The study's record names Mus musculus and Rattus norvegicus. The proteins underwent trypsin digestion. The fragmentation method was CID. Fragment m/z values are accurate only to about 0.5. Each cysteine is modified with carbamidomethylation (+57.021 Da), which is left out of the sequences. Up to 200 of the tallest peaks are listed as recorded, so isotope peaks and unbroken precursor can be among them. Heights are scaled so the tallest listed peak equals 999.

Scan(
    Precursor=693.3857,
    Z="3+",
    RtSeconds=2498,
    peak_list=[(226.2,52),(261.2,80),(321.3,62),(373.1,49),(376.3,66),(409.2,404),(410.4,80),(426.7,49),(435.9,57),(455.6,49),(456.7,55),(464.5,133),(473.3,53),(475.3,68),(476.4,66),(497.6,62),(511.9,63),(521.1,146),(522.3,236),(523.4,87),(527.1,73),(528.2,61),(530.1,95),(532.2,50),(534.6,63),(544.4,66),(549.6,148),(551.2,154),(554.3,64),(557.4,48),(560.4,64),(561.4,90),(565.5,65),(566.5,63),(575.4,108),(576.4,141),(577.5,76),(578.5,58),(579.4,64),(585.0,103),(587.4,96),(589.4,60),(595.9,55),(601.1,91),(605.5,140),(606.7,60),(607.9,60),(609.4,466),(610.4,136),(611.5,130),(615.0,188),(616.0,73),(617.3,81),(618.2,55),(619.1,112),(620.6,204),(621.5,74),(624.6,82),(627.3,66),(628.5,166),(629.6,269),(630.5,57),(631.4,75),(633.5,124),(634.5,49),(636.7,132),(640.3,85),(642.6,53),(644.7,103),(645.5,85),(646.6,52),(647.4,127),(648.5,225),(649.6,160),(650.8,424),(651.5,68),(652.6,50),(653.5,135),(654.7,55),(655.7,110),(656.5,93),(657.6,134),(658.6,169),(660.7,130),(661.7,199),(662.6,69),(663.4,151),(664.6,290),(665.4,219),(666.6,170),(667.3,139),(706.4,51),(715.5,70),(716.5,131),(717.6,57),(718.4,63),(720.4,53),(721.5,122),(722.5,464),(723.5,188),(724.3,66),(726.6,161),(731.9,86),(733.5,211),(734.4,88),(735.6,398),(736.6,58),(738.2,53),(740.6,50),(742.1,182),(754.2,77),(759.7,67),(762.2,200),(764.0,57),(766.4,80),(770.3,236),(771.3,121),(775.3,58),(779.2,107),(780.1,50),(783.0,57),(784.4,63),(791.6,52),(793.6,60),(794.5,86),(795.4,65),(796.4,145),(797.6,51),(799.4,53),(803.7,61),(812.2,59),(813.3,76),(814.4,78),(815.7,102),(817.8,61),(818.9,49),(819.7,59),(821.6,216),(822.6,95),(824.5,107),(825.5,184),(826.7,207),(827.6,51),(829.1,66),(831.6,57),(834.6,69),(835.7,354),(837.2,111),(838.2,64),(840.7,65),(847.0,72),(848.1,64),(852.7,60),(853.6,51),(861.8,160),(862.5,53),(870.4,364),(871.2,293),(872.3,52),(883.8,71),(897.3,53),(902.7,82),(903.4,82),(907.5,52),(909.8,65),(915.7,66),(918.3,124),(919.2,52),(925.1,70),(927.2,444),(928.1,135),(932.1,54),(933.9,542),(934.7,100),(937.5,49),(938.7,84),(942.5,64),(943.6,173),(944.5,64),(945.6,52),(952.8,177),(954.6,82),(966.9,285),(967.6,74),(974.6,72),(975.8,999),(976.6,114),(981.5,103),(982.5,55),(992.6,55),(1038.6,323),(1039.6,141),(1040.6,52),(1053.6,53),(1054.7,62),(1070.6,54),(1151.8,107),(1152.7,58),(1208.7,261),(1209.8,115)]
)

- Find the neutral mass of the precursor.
  The expression (m/z − 1.00728) × 3 evaluates to 2077.135 Da.

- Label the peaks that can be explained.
  y3 +PHR 409.2, y4 +L 522.3, y5 +S 609.4, y6 +L 722.5, y7 +V 821.6, y8 +C 981.5, y9 +G 1038.6, y10 +L 1151.8, y10(2+) 576.4, y11 +G 1208.7, y13(2+) +HH 742.1, y17(2+) 927.2, y18(2+) +P 975.8, y18(3+) 650.8, b2 +KP 226.2, b9(2+) 464.5, b10(2+) +L 521.1, b11(2+) +G 549.6, b12(2+) +C 629.6, b14(2+) +VL 735.6, b15(2+) +S 779.2, b16(2+) +L 835.7, b18(2+) +PH 952.8, b7-18 715.5, b7-17 716.5, y16(2+) or b8 870.4, y3+i 410.4, y4+i 523.4, y5+i 610.4, b7-17+i 717.6, y6+i 723.5, y7+i 822.6, y8+i 982.5, y9+i 1039.6, y10+i 1152.7, y11+i 1209.8

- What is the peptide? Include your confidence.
  KPIGSLHHGLGCVLSLPHR
Assignment confidence: firm
Alternative assignments: -

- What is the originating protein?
  IQ motif and SEC7 domain-containing protein 1 (Iqsec1, Q8R0S2, Mus musculus), residues 731 to 749 (shared; other genes: 1).

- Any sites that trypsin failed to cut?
  No missed sites.